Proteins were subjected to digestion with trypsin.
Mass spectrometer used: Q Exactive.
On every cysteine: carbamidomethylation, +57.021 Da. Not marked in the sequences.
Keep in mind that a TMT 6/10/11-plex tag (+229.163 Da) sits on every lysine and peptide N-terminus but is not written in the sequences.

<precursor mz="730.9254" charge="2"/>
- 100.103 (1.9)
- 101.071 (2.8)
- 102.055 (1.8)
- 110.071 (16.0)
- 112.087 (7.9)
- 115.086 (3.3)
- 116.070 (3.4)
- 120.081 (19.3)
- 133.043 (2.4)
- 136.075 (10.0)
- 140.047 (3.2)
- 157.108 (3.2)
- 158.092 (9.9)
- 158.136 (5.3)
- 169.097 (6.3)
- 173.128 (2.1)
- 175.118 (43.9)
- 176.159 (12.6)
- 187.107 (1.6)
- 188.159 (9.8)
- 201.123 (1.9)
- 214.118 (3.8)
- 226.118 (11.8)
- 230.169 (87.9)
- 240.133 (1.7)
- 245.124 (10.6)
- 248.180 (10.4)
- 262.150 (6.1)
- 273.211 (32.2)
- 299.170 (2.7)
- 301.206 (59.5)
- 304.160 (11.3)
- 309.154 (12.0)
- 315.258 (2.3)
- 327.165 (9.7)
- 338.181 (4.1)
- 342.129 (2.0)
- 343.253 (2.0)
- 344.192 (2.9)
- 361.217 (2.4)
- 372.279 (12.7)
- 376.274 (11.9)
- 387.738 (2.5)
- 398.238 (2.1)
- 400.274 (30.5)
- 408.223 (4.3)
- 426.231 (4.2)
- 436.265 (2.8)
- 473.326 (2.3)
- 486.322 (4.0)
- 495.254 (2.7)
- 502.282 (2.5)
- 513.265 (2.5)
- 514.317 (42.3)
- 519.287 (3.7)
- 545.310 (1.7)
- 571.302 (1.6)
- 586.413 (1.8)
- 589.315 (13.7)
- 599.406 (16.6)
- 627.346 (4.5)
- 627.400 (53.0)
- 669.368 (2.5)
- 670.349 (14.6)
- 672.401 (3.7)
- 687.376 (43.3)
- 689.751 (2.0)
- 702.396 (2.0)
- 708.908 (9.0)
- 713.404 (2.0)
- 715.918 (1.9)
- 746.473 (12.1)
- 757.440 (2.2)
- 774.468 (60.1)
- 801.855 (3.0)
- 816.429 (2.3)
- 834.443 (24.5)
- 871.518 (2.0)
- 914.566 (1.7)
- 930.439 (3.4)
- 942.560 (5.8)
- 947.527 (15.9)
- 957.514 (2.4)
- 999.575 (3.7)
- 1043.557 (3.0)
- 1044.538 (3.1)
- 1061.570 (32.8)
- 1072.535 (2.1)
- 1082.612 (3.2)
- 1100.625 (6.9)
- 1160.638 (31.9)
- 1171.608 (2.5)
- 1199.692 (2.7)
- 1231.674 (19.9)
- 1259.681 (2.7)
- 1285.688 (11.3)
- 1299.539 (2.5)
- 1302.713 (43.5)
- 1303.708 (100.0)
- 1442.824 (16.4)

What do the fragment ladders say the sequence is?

The precursor ion at m/z 730.9254 carries charge 2+, so its neutral mass is 1459.836 Da.

y series | from C-terminus | start H2O + H+ (19.018):
y1 175.118: +156.100 = R
y2 262.150: +87.032 = S
y3 361.217: +99.067 = V
y5 519.287: +158.070 = a gap that may be A + S, or G + T (this step gives no order)
y7 687.376: +168.089 = a gap that may be A + P (this step gives no order)
y8 834.443: +147.067 = F
y9 947.527: +113.084 = L/I
y10 1061.570: +114.043 = N
y11 1160.638: +99.068 = V
Interval from the last y ion to the full peptide (MH+): 300.21 = A with the terminal +229.16

b-ion ladder, read starting at the N-terminus, from a single proton (1.007):
b1 301.206: +300.199 = A with the terminal +229.16
b2 400.274: +99.068 = V
b3 514.317: +114.043 = N
b4 627.400: +113.083 = L/I
b5 774.468: +147.068 = F
b6 871.518: +97.050 = P
b7 942.560: +71.042 = A
b8 999.575: +57.015 = G
b9 1100.625: +101.050 = T
b10 1199.692: +99.067 = V
The gap from the last b ion to the whole peptide (MH+, less water) is 243.14, which corresponds to a gap that may be R + S (this step gives no order)

It matches AVNLFPAGTVSR, which is 1459.835 Da by calculation. The ladders do not distinguish L from I.

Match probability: 99%
Annotated peaks:
- 175.12: y1
- 262.15: y2
- 361.22: y3
- 519.29: y5
- 687.38: y7
- 344.19: y7++
- 834.44: y8
- 947.53: y9
- 1061.57: y10
- 1160.64: y11
- 301.21: b1
- 400.27: b2
- 514.32: b3
- 627.40: b4
- 774.47: b5
- 871.52: b6
- 942.56: b7
- 999.58: b8
- 1100.63: b9
- 1199.69: b10
- 157.11: y1-H2O
- 158.09: y1-NH3
- 245.12: y2-NH3
- 669.37: y7-H2O
- 670.35: y7-NH3
- 816.43: y8-H2O
- 1043.56: y10-H2O
- 1044.54: y10-NH3
- 757.44: b5-NH3
- 1082.61: b9-H2O
- 273.21: a1
- 372.28: a2
- 486.32: a3
- 599.41: a4
- 746.47: a5
- 914.57: a7
- 169.10: int. PA
- 173.13: int. TV-CO
- 187.11: int. VS
- 201.12: int. TV
- 214.12: int. VN
- 226.12: int. PAG
- 327.17: int. PAGT
- 426.23: int. PAGTV
- 513.27: int. PAGTVS
- 112.09: Imm-R-NH3
- 120.08: Imm-F
- 230.17: tag ion